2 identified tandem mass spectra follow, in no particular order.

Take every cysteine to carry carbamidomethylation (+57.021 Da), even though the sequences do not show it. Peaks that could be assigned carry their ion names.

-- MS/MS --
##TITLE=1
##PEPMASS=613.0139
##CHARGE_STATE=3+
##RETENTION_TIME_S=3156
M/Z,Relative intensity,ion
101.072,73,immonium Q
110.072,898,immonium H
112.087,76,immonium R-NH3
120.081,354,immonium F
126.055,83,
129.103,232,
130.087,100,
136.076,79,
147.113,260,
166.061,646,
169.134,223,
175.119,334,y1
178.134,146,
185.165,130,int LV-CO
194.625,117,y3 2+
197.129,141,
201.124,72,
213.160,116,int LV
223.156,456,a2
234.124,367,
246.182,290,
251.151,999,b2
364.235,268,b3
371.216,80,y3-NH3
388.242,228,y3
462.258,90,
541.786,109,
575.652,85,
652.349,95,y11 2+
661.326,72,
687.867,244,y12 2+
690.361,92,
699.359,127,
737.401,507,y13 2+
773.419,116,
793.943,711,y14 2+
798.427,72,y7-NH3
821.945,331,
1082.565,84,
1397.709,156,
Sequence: IHLVAFNNLQLADGRR (confidence 0.90)
Theoretical neutral mass: 1836.0118 Da; Intensity explained: 60%; Species: Equus caballus

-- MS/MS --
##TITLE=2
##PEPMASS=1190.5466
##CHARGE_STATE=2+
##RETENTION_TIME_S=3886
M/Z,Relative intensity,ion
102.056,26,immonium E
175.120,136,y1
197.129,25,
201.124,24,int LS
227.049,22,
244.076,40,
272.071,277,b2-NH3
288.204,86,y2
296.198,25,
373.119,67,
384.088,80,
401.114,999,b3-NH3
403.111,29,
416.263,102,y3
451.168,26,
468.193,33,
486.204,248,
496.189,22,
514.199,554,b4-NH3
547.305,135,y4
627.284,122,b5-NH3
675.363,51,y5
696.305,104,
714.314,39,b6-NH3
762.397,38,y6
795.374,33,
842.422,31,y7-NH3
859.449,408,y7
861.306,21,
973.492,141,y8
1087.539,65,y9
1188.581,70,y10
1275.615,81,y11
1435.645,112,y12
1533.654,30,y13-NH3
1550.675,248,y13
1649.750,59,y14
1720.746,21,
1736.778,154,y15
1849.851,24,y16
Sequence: CQEILSVDCSTNNPSQMQLR (confidence 0.95)
Theoretical neutral mass: 2379.0617 Da; Intensity explained: 83%; Species: Equus caballus

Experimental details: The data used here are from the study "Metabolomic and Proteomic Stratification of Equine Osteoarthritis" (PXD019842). The sample was sourced from Equus caballus. Synovial fluid treated with hyaluronidase and filtered; native or ProteoMiner-depleted; trypsin (plus Lys-C for depleted) digestion; nanoLC Q Exactive, 60, 90 or 120 min gradients. Digestion protease: trypsin. Instrument for these spectra: Q Exactive.